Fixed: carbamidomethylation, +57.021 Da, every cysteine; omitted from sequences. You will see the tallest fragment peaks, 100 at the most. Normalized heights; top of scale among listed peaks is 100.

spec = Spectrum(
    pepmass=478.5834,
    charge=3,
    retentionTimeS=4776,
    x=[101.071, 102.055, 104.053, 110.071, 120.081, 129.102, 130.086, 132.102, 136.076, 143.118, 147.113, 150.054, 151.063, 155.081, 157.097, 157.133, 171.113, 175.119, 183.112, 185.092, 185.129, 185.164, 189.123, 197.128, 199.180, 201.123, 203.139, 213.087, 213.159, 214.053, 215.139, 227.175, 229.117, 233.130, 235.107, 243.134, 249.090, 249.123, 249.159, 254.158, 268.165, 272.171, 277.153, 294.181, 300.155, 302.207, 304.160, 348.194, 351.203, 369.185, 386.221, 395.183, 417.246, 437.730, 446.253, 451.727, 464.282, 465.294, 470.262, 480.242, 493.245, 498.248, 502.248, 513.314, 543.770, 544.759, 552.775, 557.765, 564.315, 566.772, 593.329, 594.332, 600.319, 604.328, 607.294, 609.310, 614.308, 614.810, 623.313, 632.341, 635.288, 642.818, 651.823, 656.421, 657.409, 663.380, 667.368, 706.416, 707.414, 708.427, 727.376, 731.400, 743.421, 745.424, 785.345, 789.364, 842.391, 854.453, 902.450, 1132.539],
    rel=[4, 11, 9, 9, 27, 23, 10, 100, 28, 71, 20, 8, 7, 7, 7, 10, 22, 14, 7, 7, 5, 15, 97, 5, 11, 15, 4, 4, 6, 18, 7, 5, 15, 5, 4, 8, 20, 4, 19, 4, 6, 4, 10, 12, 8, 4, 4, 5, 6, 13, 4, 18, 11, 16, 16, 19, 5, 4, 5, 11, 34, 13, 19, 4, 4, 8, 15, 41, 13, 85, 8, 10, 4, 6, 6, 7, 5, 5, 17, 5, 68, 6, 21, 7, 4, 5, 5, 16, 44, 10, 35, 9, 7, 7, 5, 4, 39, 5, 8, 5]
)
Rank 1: RPDEHPGLTELGL, probability 99%
Chemical formula: C62H100N18O21
Calculated monoisotopic mass: 1432.7310 Da
Precursor error: -1.9 ppm
Bond coverage: 9 of 12
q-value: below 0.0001
Order not fixed by the main ion series: R1-P2, E4-H5, P6-G7
Peak annotations: 102.06: Imm-E, 110.07: Imm-H, 132.10: y1, 171.11: y2-H2O, 189.12: y2, 254.16: b2, 268.17: PGL internal, 300.16: ELG internal, 302.21: y3, 369.19: b3, 395.18: b7^2, 451.73: b8^2, 493.25: b9-H2O^2, 502.25: b9^2, 557.77: b10-H2O^2, 566.77: b10^2, 607.29: a5, 614.31: b11-H2O^2, 614.81: b11-H2O^2 M+1, 623.31: b11^2, 635.29: b5, 642.82: b12-H2O^2, 651.82: b12^2, 789.36: b7, 902.45: b8, 1132.54: b10

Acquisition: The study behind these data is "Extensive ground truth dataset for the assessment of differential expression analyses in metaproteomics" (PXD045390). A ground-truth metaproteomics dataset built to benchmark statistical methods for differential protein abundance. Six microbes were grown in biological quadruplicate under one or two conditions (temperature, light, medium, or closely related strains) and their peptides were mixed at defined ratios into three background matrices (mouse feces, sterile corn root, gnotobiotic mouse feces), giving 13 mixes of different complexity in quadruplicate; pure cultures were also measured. Proteins were cut into peptides with trypsin. Instrument = Orbitrap Exploris 480; fragmentation = HCD.